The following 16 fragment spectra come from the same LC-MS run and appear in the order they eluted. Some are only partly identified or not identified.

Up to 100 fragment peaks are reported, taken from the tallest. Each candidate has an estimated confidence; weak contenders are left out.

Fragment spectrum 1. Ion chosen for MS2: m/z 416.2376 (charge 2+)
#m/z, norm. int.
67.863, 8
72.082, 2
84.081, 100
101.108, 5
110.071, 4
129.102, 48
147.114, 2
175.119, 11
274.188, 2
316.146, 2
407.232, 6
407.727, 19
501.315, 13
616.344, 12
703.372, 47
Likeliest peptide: KSDQVVR - 0.99
Bond coverage: 5 of 6 | Protein match: Large ribosomal subunit protein uL1 (rplA, Q88QP4)
Explained peaks: 72.082 immonium V | 84.081 immonium K-17 | 101.108 a1 | 175.119 y1 | 274.188 y2 | 407.232 precursor-18^2+ | 407.727 precursor-17^2+ | 501.315 y4 | 616.344 y5 | 703.372 y6

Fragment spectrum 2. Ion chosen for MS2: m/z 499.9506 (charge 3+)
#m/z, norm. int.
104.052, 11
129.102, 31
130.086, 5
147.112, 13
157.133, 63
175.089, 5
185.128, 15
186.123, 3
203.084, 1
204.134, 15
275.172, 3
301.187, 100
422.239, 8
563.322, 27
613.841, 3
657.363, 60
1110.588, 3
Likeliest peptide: AISTPTRPLTNAAGK - 0.90
Bond coverage: 6 of 14 | Protein match: dGMP, dTMP, dhydroxyCMP kinase (PP_1964, Q88LG8)
Explained peaks: 129.102 y1-18 | 130.086 y1-17 | 147.112 y1 | 157.133 a2 | 185.128 b2 | 186.123 y2-18 | 204.134 y2 | 275.172 y3 | 563.322 y11^2+ | 613.841 y12^2+ | 657.363 y13^2+

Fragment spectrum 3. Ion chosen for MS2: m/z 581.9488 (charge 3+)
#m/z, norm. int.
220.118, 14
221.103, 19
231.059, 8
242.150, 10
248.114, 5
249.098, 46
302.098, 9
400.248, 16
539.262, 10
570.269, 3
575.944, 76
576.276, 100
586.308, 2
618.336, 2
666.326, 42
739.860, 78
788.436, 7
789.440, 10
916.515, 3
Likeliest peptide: QHFC(+57.02)NEELRLNQR - 0.90
Bond coverage: 5 of 12 | Protein match: Aminoglycoside phosphotransferase domain-containing protein (PP_4684, Q88DY4)
Explained peaks: 248.114 b2-18 | 249.098 b2-17 | 400.248 y6^2+ | 539.262 y12^3+ | 575.944 precursor-18^3+ | 576.276 precursor-17^3+ | 586.308 y9^2+ | 666.326 y10^2+ | 739.860 y11^2+

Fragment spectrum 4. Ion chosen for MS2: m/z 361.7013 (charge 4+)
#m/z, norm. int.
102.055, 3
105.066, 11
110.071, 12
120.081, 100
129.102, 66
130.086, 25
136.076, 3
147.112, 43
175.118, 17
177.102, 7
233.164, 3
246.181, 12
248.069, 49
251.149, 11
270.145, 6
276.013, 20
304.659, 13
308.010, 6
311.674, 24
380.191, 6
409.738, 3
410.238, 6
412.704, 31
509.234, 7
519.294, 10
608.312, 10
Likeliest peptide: IHEEVEKFSVVK - 0.99
Bond coverage: 6 of 11 | Protein match: GTPase Der (der, Q88PJ3)
Explained peaks: 102.055 immonium E | 110.071 immonium H | 120.081 immonium F | 129.102 y1-18 | 130.086 y1-17 | 147.112 y1 | 246.181 y2 | 251.149 b2 | 304.659 b5^2+ | 380.191 b3 | 409.738 y7-18^2+ | 410.238 y7-17^2+ | 509.234 b4

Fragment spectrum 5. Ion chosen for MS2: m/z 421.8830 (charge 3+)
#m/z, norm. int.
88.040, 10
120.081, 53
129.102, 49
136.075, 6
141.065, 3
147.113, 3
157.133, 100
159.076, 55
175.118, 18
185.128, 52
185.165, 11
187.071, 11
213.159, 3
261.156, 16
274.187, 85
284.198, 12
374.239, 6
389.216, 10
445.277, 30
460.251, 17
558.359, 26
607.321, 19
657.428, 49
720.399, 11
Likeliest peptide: DANDKLFADVR - 0.99
Bond coverage: 7 of 10 | Protein match: Uncharacterized protein (PP_1135, Q88NS0)
Explained peaks: 88.040 a1 | 120.081 immonium F | 159.076 a2 | 175.118 y1 | 187.071 b2 | 274.187 y2 | 389.216 y3 | 460.251 y4 | 607.321 y5 | 720.399 y6
Looks chimeric with: AIVIALNK (2+, m/z 421.28): 147.113 y1 | 185.128 b2 | 261.156 y2 | 284.198 b3 | 374.239 y3 | 445.277 y4 | 558.359 y5 | 657.428 y6

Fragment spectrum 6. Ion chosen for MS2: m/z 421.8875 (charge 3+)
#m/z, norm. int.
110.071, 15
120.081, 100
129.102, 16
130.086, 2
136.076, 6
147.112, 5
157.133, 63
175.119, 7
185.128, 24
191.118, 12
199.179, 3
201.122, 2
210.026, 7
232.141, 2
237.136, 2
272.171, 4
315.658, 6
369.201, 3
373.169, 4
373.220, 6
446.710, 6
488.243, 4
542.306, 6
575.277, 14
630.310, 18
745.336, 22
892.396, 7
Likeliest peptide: KNWLFSDTPR - 0.99
Bond coverage: 6 of 9 | Protein match: Transposase (PP_3114, Q877K0)
Explained peaks: 120.081 immonium F | 175.119 y1 | 272.171 y2 | 373.220 y3 | 488.243 y4 | 542.306 b4 | 575.277 y5

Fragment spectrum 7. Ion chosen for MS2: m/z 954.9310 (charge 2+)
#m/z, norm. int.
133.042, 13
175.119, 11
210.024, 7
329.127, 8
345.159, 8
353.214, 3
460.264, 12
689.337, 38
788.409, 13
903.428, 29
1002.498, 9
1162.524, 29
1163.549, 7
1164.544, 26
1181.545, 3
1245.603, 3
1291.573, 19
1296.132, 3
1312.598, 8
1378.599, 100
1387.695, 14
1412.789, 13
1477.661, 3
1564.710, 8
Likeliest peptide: LAC(+57.02)SVSEC(+57.02)VDVGGDVWR - 0.99
Bond coverage: 11 of 16 | Protein match: Oxidoreductase, iron-sulfur-binding (PP_5212, Q88CG9)
Explained peaks: 133.042 immonium C(cam) | 175.119 y1 | 345.159 b3 | 460.264 y3 | 689.337 y6 | 788.409 y7 | 903.428 y8 | 1002.498 y9 | 1162.524 y10 | 1291.573 y11 | 1378.599 y12 | 1477.661 y13 | 1564.710 y14

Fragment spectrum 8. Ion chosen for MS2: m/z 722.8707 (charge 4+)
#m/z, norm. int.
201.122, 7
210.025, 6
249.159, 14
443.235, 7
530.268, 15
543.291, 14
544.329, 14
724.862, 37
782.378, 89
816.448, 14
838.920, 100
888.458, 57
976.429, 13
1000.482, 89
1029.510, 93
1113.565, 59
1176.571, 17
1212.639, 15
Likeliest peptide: YIGGHGTSIGGIVIDSGKFPWAENKER - 0.90
Bond coverage: 7 of 26 | Protein match: O-acetylhomoserine (Thiol)-lyase (PP_2528, Q88JW9)
Explained peaks: 201.122 internal SI | 249.159 a2 | 724.862 y12^2+ | 782.378 y13^2+ | 838.920 y14^2+ | 888.458 y15^2+ | 1000.482 b11 | 1029.510 y8 | 1113.565 b12 | 1176.571 y9 | 1212.639 b13

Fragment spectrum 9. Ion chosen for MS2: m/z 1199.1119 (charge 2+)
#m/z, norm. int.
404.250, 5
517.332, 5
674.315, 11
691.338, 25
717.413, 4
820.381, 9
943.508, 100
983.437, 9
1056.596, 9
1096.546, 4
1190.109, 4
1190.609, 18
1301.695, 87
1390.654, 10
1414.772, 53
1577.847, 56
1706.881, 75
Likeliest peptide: AAGYTNIEYLTGSLPEAELKEK - 0.45 or AAGYTNIEYLTGSIPEAELKEK - 0.45
Leucine and isoleucine cannot be told apart here.
Explained peaks under the best match: 404.250 y3 | 517.332 y4 | 674.315 b7-17 | 691.338 b7 | 717.413 y6 | 820.381 b8 | 943.508 y8 | 983.437 b9 | 1056.596 y9 | 1096.546 b10 | 1190.109 precursor-18^2+ | 1190.609 precursor-17^2+ | 1301.695 y12 | 1414.772 y13 | 1577.847 y14 | 1706.881 y15

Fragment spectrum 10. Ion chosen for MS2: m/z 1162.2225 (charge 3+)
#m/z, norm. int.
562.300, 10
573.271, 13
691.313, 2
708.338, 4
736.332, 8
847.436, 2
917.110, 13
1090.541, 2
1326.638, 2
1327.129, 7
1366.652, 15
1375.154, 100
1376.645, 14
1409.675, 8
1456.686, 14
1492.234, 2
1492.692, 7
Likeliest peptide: MGIEAAYPPFNNKDASGNVVGFDKDIGDALC(+57.02)AK - 0.90
Bond coverage: 8 of 32 | Protein match: L-arginine ABC transporter-periplasmic binding subunit (artJ, Q88R52)
Explained peaks: 562.300 y5 | 573.271 b6 | 708.338 b13-18^2+ | 736.332 b7 | 847.436 y8 | 1090.541 y10 | 1326.638 y25^2+ | 1366.652 y26-17^2+ | 1375.154 y26^2+ | 1409.675 y13 | 1456.686 y27^2+ | 1492.234 y28^2+

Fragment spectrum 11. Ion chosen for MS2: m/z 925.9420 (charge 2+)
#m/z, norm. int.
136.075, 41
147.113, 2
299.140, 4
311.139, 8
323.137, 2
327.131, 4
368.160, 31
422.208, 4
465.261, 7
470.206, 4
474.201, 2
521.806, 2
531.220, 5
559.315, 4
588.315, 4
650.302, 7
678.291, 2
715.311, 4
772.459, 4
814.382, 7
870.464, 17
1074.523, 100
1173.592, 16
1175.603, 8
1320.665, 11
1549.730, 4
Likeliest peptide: GFYYFVPDMTAAQVNK - 0.90
Bond coverage: 6 of 15 | Protein match: Chromosome partitioning protein (PP_0694, Q88Q04)
Explained peaks: 136.075 immonium Y | 147.113 y1 | 299.140 internal YY-28 | 311.139 internal FY | 327.131 internal YY | 368.160 b3 | 474.201 internal FYY | 531.220 b4 | 559.315 y5 | 678.291 b5 | 1074.523 y10 | 1173.592 y11 | 1320.665 y12

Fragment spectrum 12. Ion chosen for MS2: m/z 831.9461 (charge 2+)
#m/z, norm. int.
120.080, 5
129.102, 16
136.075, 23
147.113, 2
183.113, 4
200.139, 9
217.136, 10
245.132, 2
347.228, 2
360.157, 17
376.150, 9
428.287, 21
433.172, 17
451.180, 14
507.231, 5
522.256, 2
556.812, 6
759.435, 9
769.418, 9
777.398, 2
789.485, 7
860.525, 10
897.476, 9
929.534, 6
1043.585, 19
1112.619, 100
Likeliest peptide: MLDFINGLGQQVSLK - 0.99
Bond coverage: 8 of 14 | Protein match: Dipeptidase (PP_0203, Q88RC9)
Explained peaks: 120.080 immonium F | 129.102 y1-18 | 147.113 y1 | 217.136 a2 | 245.132 b2 | 347.228 y3 | 360.157 b3 | 428.287 y4-18 | 507.231 b4 | 759.435 y7 | 929.534 y9 | 1043.585 y10

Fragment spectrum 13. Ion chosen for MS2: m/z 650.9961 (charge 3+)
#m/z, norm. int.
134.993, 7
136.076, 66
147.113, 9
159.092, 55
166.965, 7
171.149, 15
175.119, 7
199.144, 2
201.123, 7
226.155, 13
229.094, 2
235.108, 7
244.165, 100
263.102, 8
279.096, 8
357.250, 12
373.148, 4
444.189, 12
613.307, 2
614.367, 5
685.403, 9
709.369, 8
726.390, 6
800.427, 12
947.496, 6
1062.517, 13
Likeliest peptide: VVWNGGIYDFDAWAIPK - 0.99
Bond coverage: 11 of 16 | Protein match: Polyamine ABC transporter, periplasmic polyamine-binding protein (PP_0412, Q88QS6)
Explained peaks: 136.076 immonium Y | 147.113 y1 | 159.092 immonium W | 171.149 a2 | 199.144 b2 | 226.155 y2-18 | 229.094 internal NGG | 235.108 internal DF-28 | 244.165 y2 | 263.102 internal DF | 279.096 internal YD | 357.250 y3 | 373.148 internal DAW | 444.189 internal DAWA | 613.307 b6 | 614.367 y5 | 685.403 y6 | 709.369 b7-17 | 726.390 b7 | 800.427 y7 | 947.496 y8 | 1062.517 y9

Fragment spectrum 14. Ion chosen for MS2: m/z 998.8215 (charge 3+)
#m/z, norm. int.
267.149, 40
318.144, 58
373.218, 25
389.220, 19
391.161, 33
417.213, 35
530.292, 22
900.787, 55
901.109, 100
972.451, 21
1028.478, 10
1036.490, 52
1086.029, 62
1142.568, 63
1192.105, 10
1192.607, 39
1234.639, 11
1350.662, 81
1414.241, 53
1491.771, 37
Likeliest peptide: FFPGYVLVQMEMNEGTWHLVKDTPR - 0.90
Bond coverage: 7 of 24 | Protein match: Transcription termination/antitermination protein NusG (nusG, Q88QP6)
Explained peaks: 267.149 a2 | 318.144 internal PGY | 373.218 y3 | 417.213 internal PGYV | 900.787 y23^3+ | 972.451 y16^2+ | 1036.490 y17^2+ | 1086.029 y18^2+ | 1142.568 y19^2+ | 1192.105 y20^2+ | 1350.662 y23^2+

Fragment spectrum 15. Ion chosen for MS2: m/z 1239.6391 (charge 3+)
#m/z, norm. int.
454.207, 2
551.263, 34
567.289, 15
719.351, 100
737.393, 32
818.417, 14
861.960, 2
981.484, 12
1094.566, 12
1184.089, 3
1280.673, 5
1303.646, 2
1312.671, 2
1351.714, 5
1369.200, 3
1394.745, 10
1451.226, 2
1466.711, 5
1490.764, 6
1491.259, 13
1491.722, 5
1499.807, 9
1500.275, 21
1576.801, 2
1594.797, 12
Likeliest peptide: GGTTHLGLPVFNTVKEAVEATGADASVIYVPAPFC(+57.02)K - 0.90
Bond coverage: 14 of 35 | Protein match: Succinate--CoA ligase [ADP-forming] subunit alpha (sucD, Q88FB3)
Explained peaks: 454.207 b5 | 551.263 y4 | 567.289 b6 | 719.351 y6 | 737.393 b8 | 818.417 y7 | 861.960 b17^2+ | 981.484 y8 | 1094.566 y9 | 1280.673 y11 | 1303.646 b27-17^2+ | 1351.714 y12 | 1394.745 b14 | 1466.711 y13 | 1490.764 y28^2+ | 1491.259 b30-17^2+ | 1499.807 b30^2+ | 1576.801 y15-18 | 1594.797 y15

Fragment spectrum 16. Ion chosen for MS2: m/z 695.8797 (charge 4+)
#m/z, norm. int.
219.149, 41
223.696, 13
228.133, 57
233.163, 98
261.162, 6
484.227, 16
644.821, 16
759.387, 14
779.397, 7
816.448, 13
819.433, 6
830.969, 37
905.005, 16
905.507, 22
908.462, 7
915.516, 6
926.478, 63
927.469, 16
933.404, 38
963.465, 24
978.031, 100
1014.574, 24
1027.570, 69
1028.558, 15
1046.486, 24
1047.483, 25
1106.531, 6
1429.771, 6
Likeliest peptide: VGAVDGDIVFFGADKFKVVSEALGALR - 0.90
Bond coverage: 7 of 26 | Protein match: Aspartate--tRNA(Asp/Asn) ligase (aspS, Q88NJ4)
Explained peaks: 228.133 b3 | 816.448 y8 | 830.969 y16^2+ | 915.516 y9 | 978.031 y18^2+ | 1014.574 y10 | 1027.570 y19^2+

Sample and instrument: The sample comes from Pseudomonas putida KT2440. Sample details: strain: PaW85 (KT2440 isogenic); material: whole cells; genotype: truA deletion; medium: M9 glucose + casamino acids; time: mid-log phase. Proteins were subjected to digestion with trypsin. The instrument was LTQ Orbitrap XL.